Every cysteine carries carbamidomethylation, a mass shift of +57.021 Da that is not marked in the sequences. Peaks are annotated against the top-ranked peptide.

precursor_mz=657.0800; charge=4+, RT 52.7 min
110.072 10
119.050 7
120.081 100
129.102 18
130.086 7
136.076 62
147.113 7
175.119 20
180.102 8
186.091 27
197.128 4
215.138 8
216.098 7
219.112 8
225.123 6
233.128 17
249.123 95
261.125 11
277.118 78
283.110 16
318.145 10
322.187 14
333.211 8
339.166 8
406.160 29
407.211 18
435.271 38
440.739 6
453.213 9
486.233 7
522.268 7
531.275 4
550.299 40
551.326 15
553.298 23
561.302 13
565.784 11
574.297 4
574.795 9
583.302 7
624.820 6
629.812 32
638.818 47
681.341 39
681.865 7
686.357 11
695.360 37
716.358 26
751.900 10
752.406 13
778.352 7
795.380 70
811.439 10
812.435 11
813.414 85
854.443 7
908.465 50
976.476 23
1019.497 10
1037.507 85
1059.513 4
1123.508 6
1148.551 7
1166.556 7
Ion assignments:
- y1 +K, 147.113
- y3 +SV, 333.211
- y5 +GY, 553.298
- y6 +Y, 716.358
- y7 +P, 813.414
- y7++, 407.211
- y8 +Y, 976.476
- y9 +M[+15.9949], 1123.508
- b5, 561.302
- b7 +LH, 811.439
- b9++ +SY, 531.275
- b10++ +S, 574.795
- b11++ +Q, 638.818
- b12++ +L, 695.360
- b13++ +L, 751.900
- y1-H2O, 129.102
- y1-NH3, 130.086
- y9-CH4SO, 1059.513
- b8-H2O++, 440.739
- b9-H2O++, 522.268
- b10-H2O++, 565.784
- b11-H2O++, 629.812
- b12-H2O++, 686.357
- SQ internal, 216.098
- LM[+15.9949] internal, 261.125
- PYG internal, 318.145
- imm. H, 110.072
- imm. F, 120.081
- imm. Y, 136.076
- b13++ M+1, 752.406
Best match: KGFIDLHSYSQLLM[+15.9949]YPYGYSVK, confident, 99%
Modified residues: oxidation on M14
Elemental formula: C124H181N27O34S
Error: -2.9 ppm
Backbone bonds with an ion: 13 of 21
Source protein: Carboxypeptidase A4 (CPA4, Q9UI42)
Position in protein: 302-323
Organism: Homo sapiens
Residues whose order the peaks leave open: K1-D5, L6-H7, S8-Y9, G18-Y19, S20-V21

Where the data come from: The sample is from Homo sapiens. Fragmentation was carried out by HCD.